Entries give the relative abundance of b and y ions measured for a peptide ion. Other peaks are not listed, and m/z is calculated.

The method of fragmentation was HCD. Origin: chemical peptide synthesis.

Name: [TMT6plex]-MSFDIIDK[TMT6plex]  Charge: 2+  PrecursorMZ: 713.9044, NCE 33
> 361.211/29 (b1+)
> 376.276/100 (y1+)
> 448.243/9 (b2+)
> 491.303/23 (y2+)
> 595.311/6 (b3+)
> 604.387/22 (y3+)
> 710.338/77 (b4+)
> 717.471/46 (y4+)
> 823.422/26 (b5+)
> 832.498/16 (y5+)
> 936.506/23 (b6+)
> 979.566/7 (y6+)
> 1051.533/70 (b7+)
> 1066.598/46 (y7+)

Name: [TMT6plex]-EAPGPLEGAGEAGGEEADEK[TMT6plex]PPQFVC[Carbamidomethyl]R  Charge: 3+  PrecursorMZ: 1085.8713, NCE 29
> 175.119/10 (y1+)
> 359.213/50 (b1+)
> 430.250/100 (b2+)
> 584.324/20 (b4+)
> 630.858/30 (y8++)
> 695.379/100 (y9++)
> 788.411/20 (y11++)
> 794.461/10 (b6+)
> 806.398/10 (y6+)
> 852.932/10 (y12++)
> 903.451/100 (y7+)
> 923.504/30 (b7+)
> 1009.994/20 (y16++)
> 1103.026/10 (y18++)
> 1167.055/30 (y20++)
> 1177.082/60 (b20++)
> 1237.626/20 (b11+)
> 1260.708/10 (y8+)
> 1365.156/10 (y24++)
> 1365.685/20 (b13+)
> 1389.751/10 (y9+)
> 1413.682/60 (y25++)
> 1449.200/10 (y26++)
> 1551.749/30 (b15+)
> 1866.855/20 (b18+)

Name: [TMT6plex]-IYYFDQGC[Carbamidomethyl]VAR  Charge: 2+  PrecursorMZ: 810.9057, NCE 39
> 175.119/45 (y1+)
> 246.156/7 (y2+)
> 343.254/57 (b1+)
> 345.224/7 (y3+)
> 505.255/3 (y4+)
> 506.318/37 (b2+)
> 562.277/9 (y5+)
> 669.381/31 (b3+)
> 690.335/100 (y6+)
> 805.362/7 (y7+)
> 816.449/16 (b4+)
> 931.476/29 (b5+)
> 952.431/8 (y8+)
> 1059.535/3 (b6+)
> 1115.494/9 (y9+)
> 1116.556/8 (b7+)
> 1278.557/11 (y10+)

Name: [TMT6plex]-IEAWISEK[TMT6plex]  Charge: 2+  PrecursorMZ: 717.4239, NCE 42
> 343.254/62 (b1+)
> 376.276/43 (y1+)
> 472.297/100 (b2+)
> 505.318/17 (y2+)
> 543.334/83 (b3+)
> 592.350/65 (y3+)
> 705.434/34 (y4+)
> 729.413/58 (b4+)
> 842.497/26 (b5+)
> 891.514/18 (y5+)
> 929.529/9 (b6+)
> 962.551/18 (y6+)
> 1091.593/13 (y7+)

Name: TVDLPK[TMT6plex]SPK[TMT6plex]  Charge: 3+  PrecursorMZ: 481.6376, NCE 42
> 201.123/41 (b2+)
> 237.168/6 (y2++)
> 316.150/41 (b3+)
> 376.276/25 (y1+)
> 459.313/11 (y4++)
> 473.328/45 (y2+)
> 507.839/100 (y5++)
> 560.361/19 (y3+)
> 564.381/20 (y6++)
> 621.895/16 (y7++)
> 917.618/1 (y4+)

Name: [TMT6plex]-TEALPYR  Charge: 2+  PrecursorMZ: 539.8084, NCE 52
> 175.119/85 (y1+)
> 331.218/22 (b1+)
> 338.182/5 (y2+)
> 435.235/21 (y3+)
> 460.260/100 (b2+)
> 548.319/3 (y4+)
> 619.356/8 (y5+)
> 644.382/13 (b4+)
> 748.399/2 (y6+)

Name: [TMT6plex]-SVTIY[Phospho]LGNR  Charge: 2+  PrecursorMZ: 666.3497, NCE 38
> 175.119/100 (y1+)
> 289.162/30 (y2+)
> 317.202/83 (b1+)
> 346.183/31 (y3+)
> 459.267/20 (y4+)
> 517.318/74 (b3+)
> 630.402/97 (b4+)
> 702.297/20 (y5+)
> 815.381/24 (y6+)
> 873.432/58 (b5+)
> 916.429/55 (y7+)
> 986.516/19 (b6+)
> 1015.497/25 (y8+)
> 1043.538/16 (b7+)
> 1157.581/48 (b8+)